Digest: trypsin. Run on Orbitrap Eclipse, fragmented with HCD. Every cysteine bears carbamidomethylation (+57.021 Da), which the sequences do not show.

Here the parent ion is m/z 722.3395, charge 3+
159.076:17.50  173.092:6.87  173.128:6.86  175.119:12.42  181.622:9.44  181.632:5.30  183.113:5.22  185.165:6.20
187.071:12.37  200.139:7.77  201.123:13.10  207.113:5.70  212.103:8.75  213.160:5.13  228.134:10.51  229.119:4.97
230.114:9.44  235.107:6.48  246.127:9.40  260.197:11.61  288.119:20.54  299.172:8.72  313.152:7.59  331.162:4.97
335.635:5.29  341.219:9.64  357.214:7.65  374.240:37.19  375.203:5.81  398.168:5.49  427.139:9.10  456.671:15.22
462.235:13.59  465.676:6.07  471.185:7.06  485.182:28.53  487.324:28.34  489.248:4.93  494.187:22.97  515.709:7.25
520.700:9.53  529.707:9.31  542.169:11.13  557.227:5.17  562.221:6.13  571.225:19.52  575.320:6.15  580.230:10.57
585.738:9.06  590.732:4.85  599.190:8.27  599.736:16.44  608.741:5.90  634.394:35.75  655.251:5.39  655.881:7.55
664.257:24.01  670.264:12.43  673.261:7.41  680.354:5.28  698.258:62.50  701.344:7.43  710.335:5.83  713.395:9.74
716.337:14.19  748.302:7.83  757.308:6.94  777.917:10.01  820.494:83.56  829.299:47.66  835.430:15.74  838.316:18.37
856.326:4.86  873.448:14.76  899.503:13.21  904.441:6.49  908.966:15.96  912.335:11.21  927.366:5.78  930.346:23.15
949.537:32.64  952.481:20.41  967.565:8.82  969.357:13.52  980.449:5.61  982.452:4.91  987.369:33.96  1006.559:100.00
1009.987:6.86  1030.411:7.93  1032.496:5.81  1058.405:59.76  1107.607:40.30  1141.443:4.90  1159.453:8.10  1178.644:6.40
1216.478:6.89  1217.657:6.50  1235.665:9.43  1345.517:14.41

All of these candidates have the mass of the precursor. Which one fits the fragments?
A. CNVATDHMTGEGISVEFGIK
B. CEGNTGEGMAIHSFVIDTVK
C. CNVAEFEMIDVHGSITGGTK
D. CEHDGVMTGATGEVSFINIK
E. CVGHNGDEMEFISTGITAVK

Answer: D

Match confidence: 99%
Peak labels: 159.076 (int. TG), 173.092 (int. AT), 187.071 (int. GE), 200.139 (int. IN-CO), 201.123 (int. EV-CO), 207.113 (int. SF-CO), 212.103 (int. TGA-H2O), 228.134 (int. IN), 229.119 (int. EV), 230.114 (int. TGA), 235.107 (int. SF), 260.197 (y2+), 288.119 (int. TGE), 331.162 (int. TGAT), 341.219 (int. INI), 357.214 (y3-NH3+), 374.240 (y3+), 375.203 (int. FIN), 427.139 (b3+), 456.671 (b8-H2O++), 462.235 (int. SFIN), 465.676 (b8++), 485.182 (b9-H2O++), 487.324 (y4+), 494.187 (b9++), 520.700 (b10-H2O++), 529.707 (b10++), 542.169 (b4+), 571.225 (b11-H2O++), 580.230 (b11++), 599.190 (b5+), 599.736 (b12-H2O++), 608.741 (b12++), 634.394 (y5+), 664.257 (b13-H2O++), 670.264 (a6+), 673.261 (b13++), 698.258 (b6+), 716.337 (precursor-H2O+++), 757.308 (b15-H2O++), 820.494 (y7+), 829.299 (b7+), 912.335 (b8-H2O+), 930.346 (b8+), 949.537 (y8+), 969.357 (b9-H2O+), 987.369 (b9+), 1006.559 (y9+), 1030.411 (a10+), 1058.405 (b10+), 1107.607 (y10+), 1141.443 (b11-H2O+), 1159.453 (b11+), 1178.644 (y11+), 1216.478 (b12+), 1217.657 (y12-H2O+), 1235.665 (y12+), 1345.517 (b13+)